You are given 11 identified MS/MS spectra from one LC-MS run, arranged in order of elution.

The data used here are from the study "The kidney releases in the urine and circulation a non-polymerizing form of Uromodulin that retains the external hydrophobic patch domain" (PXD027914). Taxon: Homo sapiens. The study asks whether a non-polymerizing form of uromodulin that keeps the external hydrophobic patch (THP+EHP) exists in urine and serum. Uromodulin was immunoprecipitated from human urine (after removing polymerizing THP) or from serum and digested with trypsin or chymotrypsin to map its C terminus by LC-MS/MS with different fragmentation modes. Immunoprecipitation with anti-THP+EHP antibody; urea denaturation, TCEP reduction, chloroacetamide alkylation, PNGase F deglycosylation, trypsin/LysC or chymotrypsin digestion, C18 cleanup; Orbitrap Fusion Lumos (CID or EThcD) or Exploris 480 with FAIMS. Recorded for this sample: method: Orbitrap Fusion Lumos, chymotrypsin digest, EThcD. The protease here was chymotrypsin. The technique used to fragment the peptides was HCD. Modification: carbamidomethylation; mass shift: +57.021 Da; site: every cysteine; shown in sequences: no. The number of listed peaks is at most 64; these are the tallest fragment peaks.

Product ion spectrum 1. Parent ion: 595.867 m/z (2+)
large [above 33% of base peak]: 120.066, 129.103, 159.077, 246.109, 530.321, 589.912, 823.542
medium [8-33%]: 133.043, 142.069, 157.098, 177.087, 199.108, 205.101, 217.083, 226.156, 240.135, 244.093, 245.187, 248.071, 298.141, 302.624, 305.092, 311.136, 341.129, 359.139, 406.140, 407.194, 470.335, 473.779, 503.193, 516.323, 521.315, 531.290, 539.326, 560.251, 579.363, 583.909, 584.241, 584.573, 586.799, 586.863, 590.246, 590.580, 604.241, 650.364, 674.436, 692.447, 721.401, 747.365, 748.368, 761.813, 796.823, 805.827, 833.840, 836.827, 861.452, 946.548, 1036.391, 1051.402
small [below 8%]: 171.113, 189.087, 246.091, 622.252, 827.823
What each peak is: {"245.19": "y2 +LL", "470.34": "y4 +PK", "823.54": "y8", "650.36": "b6", "721.40": "b7 +A", "946.55": "b9 +PK", "473.78": "b9^2", "530.32": "b10^2 +L", "521.32": "b10-H2O^2", "586.86": "parent-H2O^2"}
Rank 1: (pyro)-QQKPGKAPKLL, 98%
Monoisotopic mass: 1189.7183 Da; Order taken from the database: Q1-K3, P4-K6, P8-K9

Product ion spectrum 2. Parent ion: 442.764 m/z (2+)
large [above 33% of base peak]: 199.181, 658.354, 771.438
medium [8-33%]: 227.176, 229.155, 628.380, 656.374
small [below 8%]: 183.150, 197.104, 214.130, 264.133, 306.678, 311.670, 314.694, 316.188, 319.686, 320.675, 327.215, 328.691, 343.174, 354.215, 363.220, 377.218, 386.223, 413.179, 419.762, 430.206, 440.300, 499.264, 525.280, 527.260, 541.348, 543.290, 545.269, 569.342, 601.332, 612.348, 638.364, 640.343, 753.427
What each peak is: {"229.16": "y2 +PL", "316.19": "y3 +S", "601.33": "y5 +RE", "658.35": "y6 +G", "771.44": "y7 +L", "386.22": "y7^2", "227.18": "b2 +IL", "440.30": "b4 +GR", "569.34": "b5 +E", "656.37": "b6 +S", "328.69": "b6^2", "753.43": "b7 +P", "377.22": "b7^2", "640.34": "y6-H2O", "320.68": "y6-H2O^2", "638.36": "b6-H2O", "319.69": "b6-H2O^2", "199.18": "a2", "541.35": "a5", "628.38": "a6", "214.13": "internal-GR", "327.22": "internal-LGR", "343.17": "internal-GRE", "430.21": "internal-GRES"}
Rank 1: ILGRESPL, 99%
Monoisotopic mass: 883.5127 Da; Source protein: Argininosuccinate synthase (ASS1, P00966); Order taken from the database: none

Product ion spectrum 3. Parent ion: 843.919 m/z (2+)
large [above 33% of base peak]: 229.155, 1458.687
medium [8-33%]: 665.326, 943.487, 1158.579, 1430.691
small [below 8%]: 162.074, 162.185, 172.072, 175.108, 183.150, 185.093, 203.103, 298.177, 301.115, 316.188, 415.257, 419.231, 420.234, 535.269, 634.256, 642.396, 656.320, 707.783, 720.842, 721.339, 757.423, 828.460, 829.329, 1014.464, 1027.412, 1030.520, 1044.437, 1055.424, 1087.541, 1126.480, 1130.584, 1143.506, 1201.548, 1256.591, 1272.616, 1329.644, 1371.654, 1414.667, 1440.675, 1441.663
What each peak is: {"229.16": "y2 +PL", "1201.55": "y12", "1371.65": "y14 +VA", "203.10": "b2 +TT", "316.19": "b3 +I", "415.26": "b4 +V", "642.40": "b6 +AR", "757.42": "b7 +D", "828.46": "b8 +A", "943.49": "b9 +D", "1030.52": "b10 +S", "1087.54": "b11 +G", "1158.58": "b12 +A", "1272.62": "b13 +N", "1329.64": "b14 +G", "665.33": "b14^2", "1458.69": "b15 +E", "185.09": "b2-H2O", "298.18": "b3-H2O", "535.27": "b11-H2O^2", "656.32": "b14-H2O^2", "1440.68": "b15-H2O", "1441.66": "b15-NH3", "720.84": "b15-H2O^2", "721.34": "b15-NH3^2", "175.11": "a2", "1130.58": "a12", "1430.69": "a15", "172.07": "internal-NG", "301.12": "internal-NGE"}
Rank 1: TTIVARDADSGANGEPL, 99%
Monoisotopic mass: 1685.8220 Da; Source protein: Protocadherin-12 (PCDH12, Q9NPG4); Order taken from the database: P16-L17

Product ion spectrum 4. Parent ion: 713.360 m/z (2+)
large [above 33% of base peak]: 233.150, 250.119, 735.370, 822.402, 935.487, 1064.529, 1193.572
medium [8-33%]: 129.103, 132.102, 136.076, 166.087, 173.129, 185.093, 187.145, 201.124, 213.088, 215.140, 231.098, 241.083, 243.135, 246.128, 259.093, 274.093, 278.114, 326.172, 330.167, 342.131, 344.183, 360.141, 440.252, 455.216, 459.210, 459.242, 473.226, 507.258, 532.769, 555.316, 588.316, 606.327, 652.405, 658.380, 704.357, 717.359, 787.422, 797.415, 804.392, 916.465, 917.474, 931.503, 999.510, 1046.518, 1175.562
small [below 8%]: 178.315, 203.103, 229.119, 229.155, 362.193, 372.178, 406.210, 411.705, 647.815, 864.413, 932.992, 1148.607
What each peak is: {"132.10": "y1 +L", "233.15": "y2 +T", "362.19": "y3 +E", "1148.61": "y10", "278.11": "b2 +NY", "406.21": "b3 +K", "507.26": "b4 +T", "606.33": "b5 +V", "735.37": "b6 +E", "822.40": "b7 +S", "411.71": "b7^2", "935.49": "b8 +L", "1064.53": "b9 +E", "532.77": "b9^2", "1193.57": "b10 +E", "647.82": "b11^2 +T", "215.14": "y2-H2O", "344.18": "y3-H2O", "473.23": "y4-H2O", "588.32": "b5-H2O", "717.36": "b6-H2O", "804.39": "b7-H2O", "917.47": "b8-H2O", "459.24": "b8-H2O^2", "1046.52": "b9-H2O", "1175.56": "b10-H2O", "250.12": "a2", "704.36": "parent-H2O^2", "173.13": "internal-TV-CO", "201.12": "internal-TV", "203.10": "internal-ET-CO", "213.09": "internal-ET-H2O", "229.12": "internal-VE", "231.10": "internal-ET", "241.08": "internal-EE-H2O", "243.14": "internal-LE", "259.09": "internal-EE", "330.17": "internal-TVE", "342.13": "internal-EET-H2O", "360.14": "internal-EET", "372.18": "internal-LEE", "459.21": "internal-ESLE", "136.08": "immonium Y"}
Rank 1: NYKTVESLEETL, 99%
Monoisotopic mass: 1424.7035 Da; Source protein: Prostaglandin reductase 1 (PTGR1, Q14914); Order taken from the database: N1-Y2

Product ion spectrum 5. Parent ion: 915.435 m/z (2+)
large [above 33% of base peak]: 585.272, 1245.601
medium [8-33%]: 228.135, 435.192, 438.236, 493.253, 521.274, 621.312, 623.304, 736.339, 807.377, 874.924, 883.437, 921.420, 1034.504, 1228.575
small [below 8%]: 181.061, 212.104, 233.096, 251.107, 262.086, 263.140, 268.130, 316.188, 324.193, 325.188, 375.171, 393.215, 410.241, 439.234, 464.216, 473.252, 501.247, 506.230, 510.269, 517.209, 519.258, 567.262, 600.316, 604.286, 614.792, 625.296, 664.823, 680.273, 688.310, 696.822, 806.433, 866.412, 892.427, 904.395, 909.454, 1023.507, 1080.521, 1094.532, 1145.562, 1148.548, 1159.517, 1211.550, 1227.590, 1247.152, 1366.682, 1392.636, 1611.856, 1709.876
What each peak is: {"493.25": "y4", "621.31": "y5 +Q", "736.34": "y6 +D", "807.38": "y7 +A", "921.42": "y8 +N", "1034.50": "y9 +L", "1148.55": "y10 +N", "1245.60": "y11 +P", "623.30": "y11^2", "1392.64": "y12 +M(ox)", "696.82": "y12^2", "324.19": "b3 +(pyro)-QVL", "438.24": "b4 +N", "585.27": "b5 +M(ox)", "909.45": "b8 +PNL", "1094.53": "b10 +NA", "604.29": "y5-NH3", "904.40": "y8-NH3", "1227.59": "y11-H2O", "1228.58": "y11-NH3", "614.79": "y11-NH3^2", "664.82": "y12-CH4SO^2", "688.31": "y12-NH3^2", "521.27": "b5-CH4SO", "567.26": "b5-H2O", "892.43": "b8-NH3", "1145.56": "b11-CH4SO", "410.24": "a4", "883.44": "parent-CH4SO^2", "212.10": "internal-PN", "228.14": "internal-LN", "262.09": "internal-NM(ox)", "325.19": "internal-PNL", "375.17": "internal-LNM(ox)", "439.23": "internal-PNLN", "510.27": "internal-PNLNA", "625.30": "internal-PNLNAD"}
Rank 1: (pyro)-QVLNM(ox)PNLNADQRNGF, 99%
Monoisotopic mass: 1828.8526 Da; Source protein: Immunoglobulin G-binding protein A (spa, P38507); Order taken from the database: Q1-L3, R13-F16

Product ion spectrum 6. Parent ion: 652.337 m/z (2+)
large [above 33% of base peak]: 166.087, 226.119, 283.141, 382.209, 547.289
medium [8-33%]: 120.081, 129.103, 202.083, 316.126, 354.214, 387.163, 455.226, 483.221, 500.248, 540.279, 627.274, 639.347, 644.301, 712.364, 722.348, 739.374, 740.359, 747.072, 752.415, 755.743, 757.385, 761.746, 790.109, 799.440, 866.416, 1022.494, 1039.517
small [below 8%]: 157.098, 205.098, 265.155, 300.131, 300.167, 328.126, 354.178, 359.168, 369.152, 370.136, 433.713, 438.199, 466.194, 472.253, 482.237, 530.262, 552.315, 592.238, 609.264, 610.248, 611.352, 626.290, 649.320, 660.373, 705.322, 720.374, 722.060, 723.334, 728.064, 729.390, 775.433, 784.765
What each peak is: {"166.09": "y1 +F", "265.16": "y2 +V", "547.29": "y5 +PQG", "660.37": "y6 +L", "202.08": "b2 +SN", "316.13": "b3 +N", "387.16": "b4 +A", "500.25": "b5 +L", "644.30": "b7 +SG", "757.39": "b8 +L", "1039.52": "b11 +PQG", "530.26": "y5-NH3", "369.15": "b4-H2O", "370.14": "b4-NH3", "482.24": "b5-H2O", "483.22": "b5-NH3", "626.29": "b7-H2O", "627.27": "b7-NH3", "739.37": "b8-H2O", "740.36": "b8-NH3", "1022.49": "b11-NH3", "359.17": "a4", "472.25": "a5", "729.39": "a8", "129.10": "internal-GV-CO", "157.10": "internal-GV", "226.12": "internal-PQ", "283.14": "internal-PQG", "300.13": "internal-NNA", "382.21": "internal-PQGV", "120.08": "immonium F"}
Rank 1: SNNALSGLPQGVF, 99%
Monoisotopic mass: 1302.6568 Da; Source protein: Carboxypeptidase N subunit 2 (CPN2, P22792); Order taken from the database: S1-N2, S6-G7, P9-G11

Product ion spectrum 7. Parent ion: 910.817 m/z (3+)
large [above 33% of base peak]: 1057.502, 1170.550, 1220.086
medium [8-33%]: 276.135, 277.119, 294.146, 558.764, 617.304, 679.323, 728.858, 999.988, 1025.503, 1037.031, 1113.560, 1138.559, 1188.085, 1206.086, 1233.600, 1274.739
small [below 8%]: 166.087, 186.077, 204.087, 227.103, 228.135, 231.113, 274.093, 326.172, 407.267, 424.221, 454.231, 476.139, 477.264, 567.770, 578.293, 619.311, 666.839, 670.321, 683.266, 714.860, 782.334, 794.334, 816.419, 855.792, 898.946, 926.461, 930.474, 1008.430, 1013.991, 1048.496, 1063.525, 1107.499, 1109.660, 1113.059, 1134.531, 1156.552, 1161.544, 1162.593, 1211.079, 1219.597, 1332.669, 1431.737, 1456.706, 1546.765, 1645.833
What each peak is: {"166.09": "y1 +F", "407.27": "y3 +KL", "1274.74": "y12", "477.26": "b9^2", "578.29": "b11^2 +SD", "679.32": "b13^2 +SD", "1456.71": "b14 +V", "728.86": "b14^2", "898.95": "b18^2", "1013.99": "b20^2 +TE", "1063.53": "b21^2 +V", "1113.06": "b22^2 +V", "1162.59": "b23^2 +V", "1138.56": "b11-NH3", "670.32": "b13-H2O^2", "1113.56": "b22^2 13C"}
Rank 1: RVTTVASHTSDSDVPSGVTEVVVKLF, 90%
Monoisotopic mass: 2729.4236 Da; Source protein: Clusterin (CLU, P10909); Order taken from the database: R1-T9, S10-D11, S12-D13, P15-V18, T19-E20, K24-L25

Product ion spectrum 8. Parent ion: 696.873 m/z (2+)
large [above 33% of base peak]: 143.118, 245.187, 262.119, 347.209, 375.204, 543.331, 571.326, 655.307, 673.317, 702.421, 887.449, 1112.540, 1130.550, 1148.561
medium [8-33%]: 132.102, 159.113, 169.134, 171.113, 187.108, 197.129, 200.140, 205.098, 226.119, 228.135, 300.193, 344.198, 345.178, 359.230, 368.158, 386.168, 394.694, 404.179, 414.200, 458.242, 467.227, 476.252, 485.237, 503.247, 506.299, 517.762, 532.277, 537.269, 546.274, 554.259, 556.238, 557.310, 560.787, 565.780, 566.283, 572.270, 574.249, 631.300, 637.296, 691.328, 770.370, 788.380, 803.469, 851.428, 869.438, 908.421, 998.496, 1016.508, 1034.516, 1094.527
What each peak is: {"132.10": "y1 +L", "245.19": "y2 +I", "359.23": "y4 +GG", "506.30": "y5 +F", "702.42": "y7 +PV", "803.47": "y8 +T", "187.11": "b2 +VS", "345.18": "b4 +GT", "503.25": "b6 +SA", "691.33": "b8 +ST", "788.38": "b9 +P", "887.45": "b10 +V", "1034.52": "b11 +F", "1148.56": "b13 +GG", "226.12": "b3-H2O", "414.20": "b5-H2O", "485.24": "b6-H2O", "572.27": "b7-H2O", "673.32": "b8-H2O", "770.37": "b9-H2O", "869.44": "b10-H2O", "1016.51": "b11-H2O", "1130.55": "b13-H2O", "159.11": "a2", "143.12": "internal-GI-CO", "169.13": "internal-PV-CO", "171.11": "internal-GI", "197.13": "internal-PV", "205.10": "internal-FG", "228.14": "internal-GGI", "262.12": "internal-FGG", "344.20": "internal-PVF", "375.20": "internal-FGGI", "458.24": "internal-PVFGG", "571.33": "internal-PVFGGI"}
Rank 1: VSGTSASTPVFGGIL, 99%
Monoisotopic mass: 1391.7296 Da; Source protein: Tripeptidyl-peptidase 1 (TPP1, O14773); Order taken from the database: V1-S2, G3-T4, S5-A6

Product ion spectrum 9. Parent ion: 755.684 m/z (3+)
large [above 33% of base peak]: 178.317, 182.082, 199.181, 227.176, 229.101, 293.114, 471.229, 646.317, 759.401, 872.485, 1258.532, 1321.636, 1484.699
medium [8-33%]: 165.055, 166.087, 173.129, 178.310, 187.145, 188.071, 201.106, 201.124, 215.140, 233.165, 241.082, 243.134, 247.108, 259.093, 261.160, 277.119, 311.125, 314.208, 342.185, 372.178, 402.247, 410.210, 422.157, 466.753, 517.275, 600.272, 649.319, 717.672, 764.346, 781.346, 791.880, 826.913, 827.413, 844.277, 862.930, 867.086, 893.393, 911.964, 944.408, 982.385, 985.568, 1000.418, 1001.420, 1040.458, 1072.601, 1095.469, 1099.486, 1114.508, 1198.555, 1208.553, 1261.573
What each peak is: {"182.08": "y1 +Y", "311.13": "y2 +E", "781.35": "y6", "944.41": "y7 +Y", "227.18": "b2 +II", "314.21": "b3 +S", "1208.55": "b10", "1321.64": "b11 +L", "1484.70": "b12 +Y", "293.11": "y2-H2O", "422.16": "y3-H2O", "199.18": "a2", "342.19": "internal-PMI", "372.18": "internal-IEE", "471.23": "internal-PMIE", "600.27": "internal-PMIEE"}
Rank 1: IISMFEDDKELYPMIEEY, 90%
Monoisotopic mass: 2264.0269 Da; Source protein: Glutamyl aminopeptidase (ENPEP, Q07075); Order taken from the database: M4-E10, P13-E16

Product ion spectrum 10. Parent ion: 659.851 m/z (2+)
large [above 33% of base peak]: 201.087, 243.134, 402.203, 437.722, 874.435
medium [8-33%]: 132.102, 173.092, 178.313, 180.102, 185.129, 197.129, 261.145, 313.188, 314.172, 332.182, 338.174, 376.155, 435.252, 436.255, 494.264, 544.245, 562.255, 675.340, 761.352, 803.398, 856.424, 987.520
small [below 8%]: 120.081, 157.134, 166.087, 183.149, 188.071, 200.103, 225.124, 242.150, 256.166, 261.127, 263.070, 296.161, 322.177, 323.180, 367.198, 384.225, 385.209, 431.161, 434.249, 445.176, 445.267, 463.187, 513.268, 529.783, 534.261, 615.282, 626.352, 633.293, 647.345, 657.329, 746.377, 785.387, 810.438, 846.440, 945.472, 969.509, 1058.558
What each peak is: {"132.10": "y1 +L", "261.15": "y2 +E", "332.18": "y3 +A", "445.27": "y4 +L", "261.13": "b2 +LM(ox)", "376.16": "b3 +D", "463.19": "b4 +S", "562.26": "b5 +V", "675.34": "b6 +I", "803.40": "b7 +Q", "874.44": "b8 +A", "987.52": "b9 +L", "1058.56": "b10 +A", "243.13": "y2-H2O", "314.17": "y3-H2O", "626.35": "y6-H2O", "197.13": "b2-CH4SO", "445.18": "b4-H2O", "544.25": "b5-H2O", "657.33": "b6-H2O", "785.39": "b7-H2O", "810.44": "b8-CH4SO", "856.42": "b8-H2O", "969.51": "b9-H2O", "534.26": "a5", "647.35": "a6", "846.44": "a8", "157.13": "internal-AL-CO", "173.09": "internal-AE-CO", "185.13": "internal-AL", "200.10": "internal-QA", "201.09": "internal-AE", "242.15": "internal-IQ", "256.17": "internal-ALA", "263.07": "internal-M(ox)D", "313.19": "internal-IQA", "384.23": "internal-QALA", "385.21": "internal-ALAE"}
Rank 1: LM(ox)DSVIQALAEL, 99%
Monoisotopic mass: 1317.6850 Da; Source protein: N-acetylmuramoyl-L-alanine amidase (PGLYRP2, Q96PD5); Order taken from the database: L1-M2

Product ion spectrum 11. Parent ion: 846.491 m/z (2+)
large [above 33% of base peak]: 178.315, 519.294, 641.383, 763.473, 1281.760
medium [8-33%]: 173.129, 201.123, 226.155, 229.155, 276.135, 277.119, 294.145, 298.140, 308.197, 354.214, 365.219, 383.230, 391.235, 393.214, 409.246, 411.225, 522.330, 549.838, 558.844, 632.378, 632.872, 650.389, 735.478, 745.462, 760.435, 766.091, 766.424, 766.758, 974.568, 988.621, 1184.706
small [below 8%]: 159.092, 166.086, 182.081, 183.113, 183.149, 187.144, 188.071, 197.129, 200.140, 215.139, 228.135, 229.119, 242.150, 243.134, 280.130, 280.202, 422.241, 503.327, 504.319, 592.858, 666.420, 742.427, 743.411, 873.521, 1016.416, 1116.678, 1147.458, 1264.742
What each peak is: {"166.09": "y1 +F", "294.15": "y2 +Q", "422.24": "y3 +K", "519.29": "y4 +P", "632.38": "y5 +L", "760.44": "y6 +Q", "873.52": "y7 +I", "974.57": "y8 +T", "1184.71": "y10 +PL", "592.86": "y10^2", "1281.76": "y11 +P", "641.38": "y11^2", "298.14": "b3 +(pyro)-QVS", "411.23": "b4 +L", "276.14": "y2-H2O", "277.12": "y2-NH3", "743.41": "y6-NH3", "1264.74": "y11-NH3", "632.87": "y11-NH3^2", "280.13": "b3-H2O", "393.21": "b4-H2O", "183.11": "a2", "383.23": "a4", "173.13": "internal-SL-CO", "187.14": "internal-LT-CO", "197.13": "internal-LT-H2O", "201.12": "internal-SL", "215.14": "internal-LT", "226.16": "internal-PK", "242.15": "internal-IQ", "308.20": "internal-LPP", "354.21": "internal-PKQ", "409.25": "internal-PPLT", "522.33": "internal-PPLTI", "650.39": "internal-PPLTIQ", "666.42": "internal-PLTIQL"}
Rank 1: (pyro)-QVSLPPLTIQLPKQF, 99%
Monoisotopic mass: 1690.9658 Da; Source protein: Fibroleukin (FGL2, Q14314); Order taken from the database: Q1-S3, P6-L7